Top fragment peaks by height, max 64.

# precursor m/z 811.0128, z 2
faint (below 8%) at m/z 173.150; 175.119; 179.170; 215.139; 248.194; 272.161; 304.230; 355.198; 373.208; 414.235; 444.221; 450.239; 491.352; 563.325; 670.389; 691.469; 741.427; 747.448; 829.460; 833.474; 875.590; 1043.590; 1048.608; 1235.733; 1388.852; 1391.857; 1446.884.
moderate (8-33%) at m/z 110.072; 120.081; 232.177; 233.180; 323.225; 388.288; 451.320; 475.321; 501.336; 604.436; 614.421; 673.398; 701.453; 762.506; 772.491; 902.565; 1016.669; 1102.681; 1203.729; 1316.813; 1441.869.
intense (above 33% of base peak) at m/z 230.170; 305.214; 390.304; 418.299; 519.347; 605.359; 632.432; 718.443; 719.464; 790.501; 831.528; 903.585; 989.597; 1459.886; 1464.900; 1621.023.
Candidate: [+304.2071]-LTLSALLD[-18.0106]GK[+304.2071]
Posterior probability: 45%
Lower-ranked matches: [+304.2071]-LTLSALID[-18.0106]GK[+304.2071] (prob. 45%)
Precursor neutral mass: 1620.011 Da
Ions assigned, taking the likeliest candidate:
mz,ion
215.139,internal TL
272.161,internal LSA
305.214,cleaved tag
373.208,internal TLSA
390.304,a_1
418.299,b_1
451.320,y_1
491.352,a_2
501.336,b_2-H2O
519.347,b_2
604.436,a_3
605.359,y_3
614.421,b_3-H2O
632.432,b_3
691.469,a_4
701.453,b_4-H2O
718.443,y_4
719.464,b_4
762.506,a_5
772.491,b_5-H2O
790.501,b_5
831.528,y_5
875.590,a_6
902.565,y_6
903.585,b_6
989.597,y_7
1016.669,b_7
1102.681,y_8
1203.729,y_9
1621.023,prec

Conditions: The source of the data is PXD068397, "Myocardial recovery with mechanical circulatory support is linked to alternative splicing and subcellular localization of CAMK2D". Material from Homo sapiens was analysed. Digest: trypsin. Source instrument: Q Exactive HF-X. Peaks come from MaxQuant's processed lists, in which most multiply charged fragments are given as 1+.